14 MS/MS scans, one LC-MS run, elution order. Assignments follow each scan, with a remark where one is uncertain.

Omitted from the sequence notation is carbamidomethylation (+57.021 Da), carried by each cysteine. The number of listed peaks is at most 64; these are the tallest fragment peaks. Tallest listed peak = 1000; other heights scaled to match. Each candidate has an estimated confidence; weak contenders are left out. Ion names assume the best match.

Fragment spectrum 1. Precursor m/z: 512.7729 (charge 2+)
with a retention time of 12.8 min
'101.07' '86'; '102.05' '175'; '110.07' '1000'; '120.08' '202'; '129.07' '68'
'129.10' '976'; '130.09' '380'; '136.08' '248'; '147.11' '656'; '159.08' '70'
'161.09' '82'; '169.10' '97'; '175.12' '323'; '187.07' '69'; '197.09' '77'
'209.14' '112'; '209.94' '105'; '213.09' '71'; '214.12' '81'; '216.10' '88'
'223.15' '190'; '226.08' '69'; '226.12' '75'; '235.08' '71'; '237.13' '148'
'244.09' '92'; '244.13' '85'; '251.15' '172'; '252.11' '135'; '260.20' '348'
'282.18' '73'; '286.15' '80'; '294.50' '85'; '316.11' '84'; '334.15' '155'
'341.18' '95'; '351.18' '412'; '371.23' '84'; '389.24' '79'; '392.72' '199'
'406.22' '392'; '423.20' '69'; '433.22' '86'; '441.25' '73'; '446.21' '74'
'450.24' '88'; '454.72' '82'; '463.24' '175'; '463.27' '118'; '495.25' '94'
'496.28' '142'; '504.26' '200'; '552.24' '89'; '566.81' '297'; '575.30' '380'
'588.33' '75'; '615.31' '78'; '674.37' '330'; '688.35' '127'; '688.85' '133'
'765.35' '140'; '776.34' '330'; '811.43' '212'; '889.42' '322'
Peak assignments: y1 +K (147.11), y2 +L (260.20), y3 +E (389.24), y4 +D (504.26), y5 +A (575.30), y6 +V (674.37), y7 +H (811.43), y7²⁺ (406.22), y8²⁺ +N (463.24), b2 +VN (214.12), b3 +H (351.18), b4 +V (450.24), b7 +ADE (765.35), y1-H2O (129.10), y1-NH3 (130.09), y3-H2O (371.23), y8-NH3²⁺ (454.72), b2-NH3 (197.09), b3-NH3 (334.15), b4-NH3 (433.22), AD-CO internal (159.08), AD internal (187.07), HV-CO internal (209.14), HV internal (237.13), NH internal (252.11), ADE internal (316.11), HVAD internal (423.20), immonium E (102.05), immonium H (110.07)
Candidates: {"VNHVADELK": "firm, 99%"}

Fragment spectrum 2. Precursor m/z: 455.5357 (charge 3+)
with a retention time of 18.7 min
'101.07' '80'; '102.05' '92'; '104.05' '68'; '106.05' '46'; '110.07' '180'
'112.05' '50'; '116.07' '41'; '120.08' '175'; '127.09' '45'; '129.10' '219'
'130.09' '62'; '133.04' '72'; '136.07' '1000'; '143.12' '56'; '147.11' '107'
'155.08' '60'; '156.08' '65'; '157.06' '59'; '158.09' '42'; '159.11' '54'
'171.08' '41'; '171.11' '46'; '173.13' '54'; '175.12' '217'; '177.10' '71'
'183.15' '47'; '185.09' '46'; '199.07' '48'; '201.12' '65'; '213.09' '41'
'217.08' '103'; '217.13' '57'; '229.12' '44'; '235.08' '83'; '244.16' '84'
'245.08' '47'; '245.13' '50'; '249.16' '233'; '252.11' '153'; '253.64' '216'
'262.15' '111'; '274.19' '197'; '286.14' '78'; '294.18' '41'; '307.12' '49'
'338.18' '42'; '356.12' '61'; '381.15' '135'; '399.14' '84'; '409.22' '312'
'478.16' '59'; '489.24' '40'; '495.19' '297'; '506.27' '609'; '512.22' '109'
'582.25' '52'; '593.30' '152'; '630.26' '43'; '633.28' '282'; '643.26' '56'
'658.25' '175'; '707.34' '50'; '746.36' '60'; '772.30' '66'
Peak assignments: y1 +R (175.12), y2 +S (262.15), y3 +F (409.22), y4 +P (506.27), y4²⁺ (253.64), y5 +S (593.30), y6 +N (707.34), b2 +NH (252.11), b3 +E (381.15), b4 +N (495.19), b5 +Y (658.25), b6 +N (772.30), y1-NH3 (158.09), y2-NH3 (245.13), y4-NH3 (489.24), b2-NH3 (235.08), b4-NH3 (478.16), a5 (630.26), SP internal (185.09), immonium E (102.05), immonium H (110.07), immonium F (120.08), immonium Y (136.07)
Candidates: {"NHENYNSPFSR": "firm, 99%"}

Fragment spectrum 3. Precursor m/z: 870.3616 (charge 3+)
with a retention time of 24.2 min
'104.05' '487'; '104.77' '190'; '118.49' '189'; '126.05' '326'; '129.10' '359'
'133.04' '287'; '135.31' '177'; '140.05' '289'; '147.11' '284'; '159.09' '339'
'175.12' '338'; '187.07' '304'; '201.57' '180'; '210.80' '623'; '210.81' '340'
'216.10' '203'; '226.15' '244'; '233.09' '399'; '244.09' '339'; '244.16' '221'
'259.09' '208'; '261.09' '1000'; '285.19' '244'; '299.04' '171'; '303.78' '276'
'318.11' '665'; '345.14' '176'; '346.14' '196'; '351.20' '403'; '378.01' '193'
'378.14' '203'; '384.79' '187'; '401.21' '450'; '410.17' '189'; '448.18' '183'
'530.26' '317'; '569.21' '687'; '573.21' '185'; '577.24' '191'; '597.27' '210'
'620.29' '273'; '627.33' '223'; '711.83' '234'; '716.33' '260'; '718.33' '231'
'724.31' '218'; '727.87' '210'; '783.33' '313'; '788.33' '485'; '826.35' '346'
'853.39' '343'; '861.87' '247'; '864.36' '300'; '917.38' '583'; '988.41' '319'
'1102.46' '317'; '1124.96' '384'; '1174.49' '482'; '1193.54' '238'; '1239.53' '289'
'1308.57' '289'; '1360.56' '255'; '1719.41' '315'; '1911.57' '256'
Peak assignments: y1 +R (175.12), y3 +PE (401.21), y4 +E (530.26), y6 +EE (788.33), y7 +E (917.38), y8 +A (988.41), y18²⁺ (1124.96), y19²⁺ +V (1174.49), y19³⁺ (783.33), y20³⁺ +E (826.35), b2 +ME (261.09), a2 (233.09), p-NH3³⁺ (864.36), immonium M (104.05)
Candidates: {"MEVDEKEEKEEEN(+0.98)AEEEEPER selected as M+1": "fair, 80%", "MEVDEKEEKEEENAEEEEPER selected as M+2": "speculative, 5%"}
The 1 Da shift has two readings: isotope or deamidation.

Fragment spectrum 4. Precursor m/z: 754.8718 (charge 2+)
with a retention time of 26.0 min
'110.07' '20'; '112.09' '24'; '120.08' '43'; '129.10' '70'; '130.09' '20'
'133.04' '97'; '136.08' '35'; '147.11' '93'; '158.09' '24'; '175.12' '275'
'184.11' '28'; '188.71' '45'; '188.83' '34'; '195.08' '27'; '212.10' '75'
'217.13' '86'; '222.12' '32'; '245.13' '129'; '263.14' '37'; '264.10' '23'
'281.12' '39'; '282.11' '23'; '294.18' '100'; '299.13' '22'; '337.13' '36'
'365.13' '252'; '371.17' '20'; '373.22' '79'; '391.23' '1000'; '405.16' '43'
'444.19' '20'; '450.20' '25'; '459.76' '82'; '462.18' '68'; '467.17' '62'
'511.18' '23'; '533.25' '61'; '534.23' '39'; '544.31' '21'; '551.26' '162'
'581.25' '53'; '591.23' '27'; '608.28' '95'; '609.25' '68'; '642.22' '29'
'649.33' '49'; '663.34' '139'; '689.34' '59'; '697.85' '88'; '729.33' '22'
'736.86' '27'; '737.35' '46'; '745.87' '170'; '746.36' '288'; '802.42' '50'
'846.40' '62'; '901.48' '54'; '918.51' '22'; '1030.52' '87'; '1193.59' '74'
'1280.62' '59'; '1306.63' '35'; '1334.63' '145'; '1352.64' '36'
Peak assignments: y1 +R (175.12), y5 (663.34), y7 +VR (918.51), y7²⁺ (459.76), y10²⁺ +SYE (649.33), y11²⁺ +P (697.85), b2 +NP (212.10), b3 +S (299.13), b5 +YE (591.23), b7 +VR (846.40), b11 (1334.63), y1-NH3 (158.09), y3-NH3 (450.20), y6-NH3 (802.42), y7-NH3 (901.48), y8-NH3 (1030.52), y9-NH3 (1193.59), y10-NH3 (1280.62), y11-NH3²⁺ (689.34), b2-NH3 (195.08), b3-H2O (281.12), b3-NH3 (282.11), b4-H2O (444.19), a2 (184.11), a11 (1306.63), p-H2O²⁺ (745.87), p-NH3²⁺ (746.36), immonium R-NH3 (112.09), immonium Y (136.08)
Candidates: {"NPSYEVRPVYER": "firm, 99%"}

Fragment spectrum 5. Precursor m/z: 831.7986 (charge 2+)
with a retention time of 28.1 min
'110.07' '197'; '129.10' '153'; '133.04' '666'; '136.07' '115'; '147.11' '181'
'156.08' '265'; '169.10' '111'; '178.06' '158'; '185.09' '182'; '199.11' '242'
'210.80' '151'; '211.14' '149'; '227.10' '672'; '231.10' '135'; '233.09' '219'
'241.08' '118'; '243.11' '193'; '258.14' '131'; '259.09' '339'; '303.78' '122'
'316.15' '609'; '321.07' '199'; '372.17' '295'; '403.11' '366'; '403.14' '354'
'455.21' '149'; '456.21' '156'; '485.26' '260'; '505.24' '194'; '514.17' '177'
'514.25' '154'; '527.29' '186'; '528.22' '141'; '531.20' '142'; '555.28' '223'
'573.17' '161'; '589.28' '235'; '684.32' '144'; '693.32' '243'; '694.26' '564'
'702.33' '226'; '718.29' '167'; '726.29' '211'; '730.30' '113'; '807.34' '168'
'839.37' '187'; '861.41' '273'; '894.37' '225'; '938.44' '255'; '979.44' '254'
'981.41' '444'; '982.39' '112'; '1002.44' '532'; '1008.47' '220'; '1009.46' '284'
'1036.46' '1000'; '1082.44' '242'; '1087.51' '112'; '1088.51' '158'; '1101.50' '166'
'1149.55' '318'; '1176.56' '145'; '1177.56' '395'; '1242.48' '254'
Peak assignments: y1 +H (156.08), y2 +S (243.11), y3 +C (403.14), y4 +Q (531.20), y5 +Y (694.26), y6 +I (807.34), y7 +S (894.37), y8 +S (981.41), y9 +T (1082.44), y10 +C (1242.48), y4-NH3 (514.17), b3-H2O (403.11), a2 (233.09), immonium H (110.07), immonium C(cam) (133.04), immonium Y (136.07)
Candidates: {"EMCCTSSIYQCSH": "firm, 99%"}

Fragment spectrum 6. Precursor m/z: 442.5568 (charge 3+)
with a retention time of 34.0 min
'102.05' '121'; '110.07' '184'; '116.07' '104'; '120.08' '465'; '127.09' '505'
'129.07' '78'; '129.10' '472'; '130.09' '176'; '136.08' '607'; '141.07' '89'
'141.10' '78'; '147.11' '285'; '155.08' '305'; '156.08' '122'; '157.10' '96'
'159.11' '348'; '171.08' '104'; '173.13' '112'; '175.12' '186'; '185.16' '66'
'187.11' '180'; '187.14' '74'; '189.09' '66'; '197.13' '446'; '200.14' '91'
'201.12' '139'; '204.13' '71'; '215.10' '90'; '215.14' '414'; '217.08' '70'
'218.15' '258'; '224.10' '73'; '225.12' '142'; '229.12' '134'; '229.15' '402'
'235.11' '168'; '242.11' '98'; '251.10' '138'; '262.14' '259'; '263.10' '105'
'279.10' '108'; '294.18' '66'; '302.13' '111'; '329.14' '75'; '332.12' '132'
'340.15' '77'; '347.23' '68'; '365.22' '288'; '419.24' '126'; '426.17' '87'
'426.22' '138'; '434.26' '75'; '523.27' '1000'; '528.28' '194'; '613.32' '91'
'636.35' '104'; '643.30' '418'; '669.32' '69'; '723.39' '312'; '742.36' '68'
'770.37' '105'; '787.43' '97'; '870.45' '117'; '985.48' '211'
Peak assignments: y1 +R (175.12), y3 +HN (426.22), y4 +P (523.27), y4²⁺ (262.14), y5 +L (636.35), y6 +S (723.39), y7 +F (870.45), y8 +D (985.48), b2 +GP (155.08), b3 +S (242.11), b3-H2O (224.10), a2 (127.09), SVD internal (302.13), immonium H (110.07), immonium F (120.08)
Candidates: {"GPSVDFSLPHNR": "firm, 99%"}

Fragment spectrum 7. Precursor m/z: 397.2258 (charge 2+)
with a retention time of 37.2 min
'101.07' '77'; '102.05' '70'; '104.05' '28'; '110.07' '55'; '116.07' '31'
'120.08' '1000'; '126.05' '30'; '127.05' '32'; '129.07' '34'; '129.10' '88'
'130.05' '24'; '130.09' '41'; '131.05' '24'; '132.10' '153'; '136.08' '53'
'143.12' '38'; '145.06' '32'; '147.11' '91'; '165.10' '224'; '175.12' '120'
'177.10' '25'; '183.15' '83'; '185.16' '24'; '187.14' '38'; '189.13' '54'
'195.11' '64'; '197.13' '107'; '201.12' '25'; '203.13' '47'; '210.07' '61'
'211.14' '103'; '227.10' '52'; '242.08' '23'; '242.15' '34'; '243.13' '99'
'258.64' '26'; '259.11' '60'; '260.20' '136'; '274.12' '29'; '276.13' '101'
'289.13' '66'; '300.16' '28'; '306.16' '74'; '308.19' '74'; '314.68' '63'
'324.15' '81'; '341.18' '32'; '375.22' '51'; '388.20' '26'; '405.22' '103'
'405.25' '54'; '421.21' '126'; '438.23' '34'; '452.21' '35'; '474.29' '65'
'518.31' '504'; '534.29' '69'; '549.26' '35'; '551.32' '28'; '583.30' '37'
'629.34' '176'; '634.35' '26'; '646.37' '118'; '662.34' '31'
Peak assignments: y1 +L (132.10), y5 (583.30), b2 +IP (211.14), b3 +P (308.19), b4 +P (405.25), b5 +E (534.29), b6 +Q (662.34), y2-H2O (242.15), y2-NH3 (243.13), a2 (183.15), a6 (634.35), immonium Q (101.07), immonium E (102.05)
Candidates: {"IPPPEQL": "tentative, 60%"}

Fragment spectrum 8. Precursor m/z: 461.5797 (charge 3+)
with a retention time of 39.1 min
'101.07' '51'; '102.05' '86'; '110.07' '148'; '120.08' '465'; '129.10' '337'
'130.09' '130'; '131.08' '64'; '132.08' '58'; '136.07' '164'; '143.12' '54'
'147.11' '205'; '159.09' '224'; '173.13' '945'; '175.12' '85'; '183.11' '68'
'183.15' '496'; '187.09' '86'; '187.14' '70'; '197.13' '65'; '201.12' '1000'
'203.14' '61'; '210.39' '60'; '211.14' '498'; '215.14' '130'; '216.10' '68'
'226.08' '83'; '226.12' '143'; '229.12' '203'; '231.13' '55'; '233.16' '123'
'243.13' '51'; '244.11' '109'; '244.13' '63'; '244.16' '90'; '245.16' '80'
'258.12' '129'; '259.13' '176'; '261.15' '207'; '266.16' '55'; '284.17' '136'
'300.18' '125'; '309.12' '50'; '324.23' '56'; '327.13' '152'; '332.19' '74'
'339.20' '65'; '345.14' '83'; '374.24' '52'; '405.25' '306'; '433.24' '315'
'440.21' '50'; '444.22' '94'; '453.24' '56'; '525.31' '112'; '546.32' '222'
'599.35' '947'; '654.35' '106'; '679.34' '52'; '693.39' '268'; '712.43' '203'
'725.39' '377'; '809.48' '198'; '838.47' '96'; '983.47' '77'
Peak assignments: y1 +K (147.11), y2 +N (261.15), y2²⁺ (131.08), y3 +I (374.24), b2 +SI (201.12), y1-H2O (129.10), y1-NH3 (130.09), y2-NH3 (244.13), b2-H2O (183.11), a2 (173.13), immonium Q (101.07), immonium F (120.08), immonium Y (136.07)
Candidates: {"SIQDLAAFYINK": "tentative, 45%"}

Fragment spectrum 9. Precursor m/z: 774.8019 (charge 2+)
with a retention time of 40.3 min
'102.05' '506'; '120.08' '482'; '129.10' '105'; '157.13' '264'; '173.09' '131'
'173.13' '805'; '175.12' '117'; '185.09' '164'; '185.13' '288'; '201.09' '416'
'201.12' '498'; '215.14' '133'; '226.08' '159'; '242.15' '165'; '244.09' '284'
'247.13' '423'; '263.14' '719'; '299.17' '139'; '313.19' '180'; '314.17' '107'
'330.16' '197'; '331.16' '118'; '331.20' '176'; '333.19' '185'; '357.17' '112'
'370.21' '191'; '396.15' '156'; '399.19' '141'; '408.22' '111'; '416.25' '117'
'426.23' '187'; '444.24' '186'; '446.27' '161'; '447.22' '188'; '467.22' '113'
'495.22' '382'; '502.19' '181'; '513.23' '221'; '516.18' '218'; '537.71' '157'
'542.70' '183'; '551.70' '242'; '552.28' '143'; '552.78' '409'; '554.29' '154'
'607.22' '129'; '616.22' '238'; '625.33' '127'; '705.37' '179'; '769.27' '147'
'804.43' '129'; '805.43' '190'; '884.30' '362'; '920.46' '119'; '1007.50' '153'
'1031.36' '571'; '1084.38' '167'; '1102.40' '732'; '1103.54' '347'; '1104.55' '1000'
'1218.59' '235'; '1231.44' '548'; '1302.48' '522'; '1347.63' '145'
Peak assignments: y2 +LD (247.13), b7 (769.27), b8 +D (884.30), b9 +F (1031.36), b9²⁺ (516.18), b10 +A (1102.40), b10²⁺ (551.70), b11 +E (1231.44), b11²⁺ (616.22), b12 +A (1302.48), b10-H2O (1084.38), b10-H2O²⁺ (542.70), b11-H2O²⁺ (607.22), EAL internal (314.17), immonium E (102.05), immonium F (120.08)
Candidates: {"SEGDHNEDFAEALD": "fair, 80%"}

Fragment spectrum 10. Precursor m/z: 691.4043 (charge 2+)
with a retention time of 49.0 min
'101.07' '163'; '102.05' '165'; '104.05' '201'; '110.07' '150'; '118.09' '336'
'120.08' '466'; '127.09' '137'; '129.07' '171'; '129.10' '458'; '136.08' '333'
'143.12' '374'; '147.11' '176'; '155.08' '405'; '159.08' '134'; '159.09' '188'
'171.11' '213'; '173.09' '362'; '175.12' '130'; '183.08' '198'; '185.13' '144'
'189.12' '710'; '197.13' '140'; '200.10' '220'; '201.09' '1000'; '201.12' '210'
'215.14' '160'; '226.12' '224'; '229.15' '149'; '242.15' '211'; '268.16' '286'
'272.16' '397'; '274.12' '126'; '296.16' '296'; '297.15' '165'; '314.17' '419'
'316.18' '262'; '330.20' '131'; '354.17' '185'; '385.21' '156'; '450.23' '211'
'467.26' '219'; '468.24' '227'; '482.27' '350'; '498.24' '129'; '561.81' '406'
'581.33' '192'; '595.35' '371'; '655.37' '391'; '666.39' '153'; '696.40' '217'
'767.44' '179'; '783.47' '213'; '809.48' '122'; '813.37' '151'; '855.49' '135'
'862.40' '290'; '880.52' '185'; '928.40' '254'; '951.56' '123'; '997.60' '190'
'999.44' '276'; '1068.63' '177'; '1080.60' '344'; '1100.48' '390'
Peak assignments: y1 +V (118.09), y2 +A (189.12), y7 (655.37), y8 +K (783.47), y10 +TL (997.60), y11 +A (1068.63), b2 +EA (201.09), b3 +L (314.17), b4 +A (385.21), b11 (1080.60), y2-H2O (171.11), b2-H2O (183.08), b3-H2O (296.16), b5-H2O (468.24), b6-H2O (581.33), a1 (102.05), a2 (173.09), AGI internal (242.15), PQA internal (297.15), PQAG internal (354.17), PQAGI internal (467.26), immonium Q (101.07)
Candidates: {"EALATLKPQAGIAV": "firm, 99%"}

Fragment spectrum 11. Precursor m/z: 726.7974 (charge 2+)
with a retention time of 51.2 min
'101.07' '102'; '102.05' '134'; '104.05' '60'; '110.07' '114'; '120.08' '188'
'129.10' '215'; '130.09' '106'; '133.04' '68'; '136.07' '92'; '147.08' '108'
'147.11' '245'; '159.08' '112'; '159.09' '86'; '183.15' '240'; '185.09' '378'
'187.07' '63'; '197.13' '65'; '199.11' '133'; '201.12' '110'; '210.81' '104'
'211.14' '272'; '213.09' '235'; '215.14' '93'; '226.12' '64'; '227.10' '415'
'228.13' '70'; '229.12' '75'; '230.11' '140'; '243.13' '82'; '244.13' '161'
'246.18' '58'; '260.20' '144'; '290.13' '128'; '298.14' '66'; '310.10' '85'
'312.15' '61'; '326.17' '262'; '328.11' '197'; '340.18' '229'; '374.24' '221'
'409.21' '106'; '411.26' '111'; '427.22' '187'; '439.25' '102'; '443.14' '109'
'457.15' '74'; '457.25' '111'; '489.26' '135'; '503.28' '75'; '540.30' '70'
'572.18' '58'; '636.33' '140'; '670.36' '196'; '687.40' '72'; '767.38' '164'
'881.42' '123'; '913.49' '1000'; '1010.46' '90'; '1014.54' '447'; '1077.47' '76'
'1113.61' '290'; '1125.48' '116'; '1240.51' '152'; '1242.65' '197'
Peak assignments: y1 +K (147.11), y2 +L (260.20), y3 +N (374.24), y4 +D (489.26), y5 +F (636.33), y6 +M (767.38), y7 +N (881.42), y8 +E (1010.46), y9 +D (1125.48), y10 +D (1240.51), b2 +DP (213.09), b3 +D (328.11), b4 +D (443.14), b5 +E (572.18), y1-H2O (129.10), y1-NH3 (130.09), b3-H2O (310.10), a2 (185.09), PDDE internal (457.15), immonium E (102.05), immonium M (104.05), immonium F (120.08)
Candidates: {"DPDDENMFDNLK": "firm, 99%"}

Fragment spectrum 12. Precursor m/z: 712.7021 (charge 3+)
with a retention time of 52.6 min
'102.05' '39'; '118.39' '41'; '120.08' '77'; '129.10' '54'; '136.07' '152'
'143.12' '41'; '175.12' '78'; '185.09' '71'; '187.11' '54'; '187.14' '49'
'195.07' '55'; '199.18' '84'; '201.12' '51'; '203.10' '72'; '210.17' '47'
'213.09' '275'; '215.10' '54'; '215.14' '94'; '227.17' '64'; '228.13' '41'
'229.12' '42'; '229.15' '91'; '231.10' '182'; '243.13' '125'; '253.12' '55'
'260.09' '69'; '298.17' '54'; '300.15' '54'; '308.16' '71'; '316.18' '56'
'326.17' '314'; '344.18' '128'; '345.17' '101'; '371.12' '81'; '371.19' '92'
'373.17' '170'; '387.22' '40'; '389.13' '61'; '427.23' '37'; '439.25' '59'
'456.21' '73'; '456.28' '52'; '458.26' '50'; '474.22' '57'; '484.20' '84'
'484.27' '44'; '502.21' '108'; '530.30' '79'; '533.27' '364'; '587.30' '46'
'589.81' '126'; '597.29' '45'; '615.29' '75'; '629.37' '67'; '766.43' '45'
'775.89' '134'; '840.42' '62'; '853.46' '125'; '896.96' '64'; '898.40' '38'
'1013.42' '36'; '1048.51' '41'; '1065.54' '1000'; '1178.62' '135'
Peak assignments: y1 +R (175.12), y4 +QNL (530.30), y5 +V (629.37), y6 +H (766.43), y7 +S (853.46), y7²⁺ (427.23), y9 +PD (1065.54), y9²⁺ (533.27), y10 +L (1178.62), y10²⁺ (589.81), y14²⁺ (775.89), y15²⁺ +E (840.42), y16²⁺ +L (896.96), b2 +ET (231.10), b3 +I (344.18), y9-NH3 (1048.51), b2-H2O (213.09), b3-H2O (326.17), b4-H2O (439.25), a1 (102.05), a2 (203.10), a3 (316.18), TI-CO internal (187.14), IL-CO internal (199.18), DI-CO internal (201.12), TI internal (215.14), IL internal (227.17), VQ internal (228.13), DI internal (229.12), LE internal (243.13), GSD internal (260.09), LEG internal (300.15), GSDI internal (373.17), EGSD internal (389.13)
Candidates: {"ETILEGSDILPDSHVQNLR": "firm, 99%"}

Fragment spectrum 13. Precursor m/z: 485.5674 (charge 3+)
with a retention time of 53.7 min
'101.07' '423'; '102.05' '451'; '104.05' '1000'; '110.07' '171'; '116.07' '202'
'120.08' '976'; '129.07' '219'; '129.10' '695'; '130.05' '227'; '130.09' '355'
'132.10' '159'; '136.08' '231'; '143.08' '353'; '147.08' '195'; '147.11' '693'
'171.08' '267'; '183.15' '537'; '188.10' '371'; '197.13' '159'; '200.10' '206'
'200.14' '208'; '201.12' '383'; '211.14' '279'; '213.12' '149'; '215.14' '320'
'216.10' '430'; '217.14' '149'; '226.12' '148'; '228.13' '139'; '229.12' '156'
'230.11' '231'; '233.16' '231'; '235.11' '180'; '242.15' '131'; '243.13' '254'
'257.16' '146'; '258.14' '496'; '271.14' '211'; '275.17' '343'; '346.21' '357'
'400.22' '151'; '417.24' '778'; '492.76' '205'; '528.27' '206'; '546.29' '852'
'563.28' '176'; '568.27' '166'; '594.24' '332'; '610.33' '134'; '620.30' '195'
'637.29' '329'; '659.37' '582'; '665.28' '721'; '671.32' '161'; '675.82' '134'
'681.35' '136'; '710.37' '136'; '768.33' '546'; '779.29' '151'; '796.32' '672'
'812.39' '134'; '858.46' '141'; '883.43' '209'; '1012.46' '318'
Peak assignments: y1 +K (147.11), y2 +Q (275.17), y3 +A (346.21), y4 +A (417.24), y5 +E (546.29), y6 +L (659.37), y9 +E(+21.98)AM (1012.46), y10²⁺ +L (563.28), y11²⁺ +N (620.30), b2 +NT (216.10), b5 +NLE(+21.98) (594.24), b6 +A (665.28), b7 +M (796.32), y1-H2O (129.10), y1-NH3 (130.09), y2-H2O (257.16), y2-NH3 (258.14), y4-NH3 (400.22), y5-H2O (528.27), b7-NH3 (779.29), a2 (188.10), a6 (637.29), a7 (768.33), AA internal (143.08), AQ internal (200.10), NL-CO internal (200.14), LE-CO internal (215.14), NL internal (228.13), LE internal (243.13), AAQ internal (271.14), immonium Q (101.07), immonium E (102.05), immonium M (104.05)
Candidates: {"NTNLEAMLEAAQK + a sodium ion in place of a proton (+21.982 Da) (site open)": "good, 90%"}

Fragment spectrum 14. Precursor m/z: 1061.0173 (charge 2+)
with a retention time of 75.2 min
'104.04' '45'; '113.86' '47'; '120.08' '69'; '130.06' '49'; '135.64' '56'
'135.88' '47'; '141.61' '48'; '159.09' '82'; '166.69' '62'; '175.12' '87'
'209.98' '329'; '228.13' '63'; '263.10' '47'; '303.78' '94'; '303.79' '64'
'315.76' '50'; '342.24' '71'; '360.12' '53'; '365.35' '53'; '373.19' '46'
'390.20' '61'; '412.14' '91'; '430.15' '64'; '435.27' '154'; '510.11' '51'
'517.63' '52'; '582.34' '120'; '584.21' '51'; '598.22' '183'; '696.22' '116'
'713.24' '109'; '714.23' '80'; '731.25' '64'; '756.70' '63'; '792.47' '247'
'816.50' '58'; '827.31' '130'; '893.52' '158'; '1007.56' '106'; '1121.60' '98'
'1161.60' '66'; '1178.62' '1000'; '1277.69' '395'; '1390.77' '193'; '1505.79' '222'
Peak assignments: y1 +R (175.12), y3 +FI (435.27), y4 +F (582.34), y6 +PI (792.47), y7 +T (893.52), y8 +N (1007.56), y9 +N (1121.60), y10 +G (1178.62), y11 +V (1277.69), y12 +L (1390.77), y13 +D (1505.79), b4 (430.15), b6 +WD (731.25), y10-NH3 (1161.60), b4-H2O (412.14), b5-H2O (598.22), b6-H2O (713.24), b6-NH3 (714.23), b7-NH3 (827.31), immonium F (120.08), immonium W (159.09)
Candidates: {"EEGNWDLVGNNTPIFFIR": "firm, 99%"}

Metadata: Biological source: Actinia fragacea. Conditions of this sample: extract: SDT buffer protein extract, trypsin digest. Protease used: trypsin. The instrument was Q Exactive HF, and the fragmentation method was HCD.